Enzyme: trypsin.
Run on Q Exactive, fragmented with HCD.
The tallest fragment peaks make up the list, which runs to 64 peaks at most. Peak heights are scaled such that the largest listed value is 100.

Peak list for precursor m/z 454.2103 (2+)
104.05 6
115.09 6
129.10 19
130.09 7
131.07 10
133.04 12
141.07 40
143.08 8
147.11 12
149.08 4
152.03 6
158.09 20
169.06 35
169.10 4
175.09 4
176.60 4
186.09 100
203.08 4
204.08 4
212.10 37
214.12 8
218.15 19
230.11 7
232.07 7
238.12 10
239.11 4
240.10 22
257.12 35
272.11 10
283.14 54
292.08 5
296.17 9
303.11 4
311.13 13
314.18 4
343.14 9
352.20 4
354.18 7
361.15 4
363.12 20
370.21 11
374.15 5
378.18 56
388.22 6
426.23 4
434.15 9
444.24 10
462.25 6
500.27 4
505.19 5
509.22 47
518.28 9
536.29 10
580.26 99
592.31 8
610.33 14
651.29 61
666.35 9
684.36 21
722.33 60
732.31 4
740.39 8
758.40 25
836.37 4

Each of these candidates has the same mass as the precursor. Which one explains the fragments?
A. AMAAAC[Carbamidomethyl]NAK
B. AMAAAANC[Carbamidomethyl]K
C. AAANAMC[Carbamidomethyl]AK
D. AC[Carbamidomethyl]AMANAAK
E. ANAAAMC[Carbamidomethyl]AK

The answer is E. b and y ions matched in the spectrum: 4 for A, 3 for B, 8 for C, 7 for D and 10 for E.

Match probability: 99%
Peak labels:
| m/z | ion |
|---|---|
| 104.05 | M immonium |
| 115.09 | int AA-CO |
| 129.10 | y1-H2O |
| 130.09 | y1-NH3 |
| 133.04 | C(cam) immonium |
| 143.08 | int AA |
| 147.11 | y1 |
| 158.09 | a2 |
| 169.06 | b2-NH3 |
| 175.09 | int AM-CO |
| 186.09 | b2 |
| 203.08 | int AM |
| 204.08 | int C[Carbamidomethyl]A-CO |
| 214.12 | int AAA |
| 218.15 | y2 |
| 232.07 | int C[Carbamidomethyl]A |
| 239.11 | b3-H2O |
| 240.10 | b3-NH3 |
| 257.12 | b3 |
| 292.08 | int MC[Carbamidomethyl] |
| 311.13 | b4-NH3 |
| 361.15 | y3-NH3 |
| 363.12 | int AMC[Carbamidomethyl] |
| 378.18 | y3 |
| 434.15 | int AAMC[Carbamidomethyl] |
| 509.22 | y4 |
| 580.26 | y5 |
| 651.29 | y6 |
| 722.33 | y7 |
| 836.37 | y8 |